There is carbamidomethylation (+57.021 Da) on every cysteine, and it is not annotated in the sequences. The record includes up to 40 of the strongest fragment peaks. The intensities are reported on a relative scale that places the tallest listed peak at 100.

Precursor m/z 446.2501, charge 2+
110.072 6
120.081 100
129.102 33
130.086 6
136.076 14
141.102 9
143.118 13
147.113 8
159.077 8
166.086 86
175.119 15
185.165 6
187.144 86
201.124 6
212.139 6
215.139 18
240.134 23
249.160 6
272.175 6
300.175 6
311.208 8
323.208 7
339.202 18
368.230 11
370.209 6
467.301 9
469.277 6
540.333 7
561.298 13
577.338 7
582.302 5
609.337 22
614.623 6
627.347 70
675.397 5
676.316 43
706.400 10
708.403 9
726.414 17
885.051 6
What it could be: {"TGTKPAAVF": "tentative, 55%"}
Fragment matches: 120.081 imm. F; 166.086 y1; 627.347 b7; 240.134 internal PAA; 609.337 b7-H2O; 339.202 internal PAAV; 726.414 b8; 368.230 internal KPAA; 708.403 b8-H2O; 159.077 b2; 370.209 b4-H2O

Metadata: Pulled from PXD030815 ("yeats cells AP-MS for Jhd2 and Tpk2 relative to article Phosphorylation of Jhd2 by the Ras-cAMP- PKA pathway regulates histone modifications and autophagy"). Organism: Saccharomyces cerevisiae. Yeast grown in YPD to OD600 1.0; bead-beater lysis; anti-FLAG or IgG bead pull-down of tagged bait; on-bead reduction, alkylation, trypsin digestion; C18 desalting; nanoLC (PepMap C18, 70 min gradient) on Q Exactive HF, DDA; Proteome Discoverer search with phosphosites. Experimental condition: material: affinity-purified protein complexes from cell lysate; medium: YPD rich medium; time: grown to OD600 1.0; extract: anti-FLAG or IgG bead affinity purification, on-bead trypsin digest. The peptides come from proteins digested with trypsin. The fragmentation method was HCD, and the measurements were made on Q Exactive HF.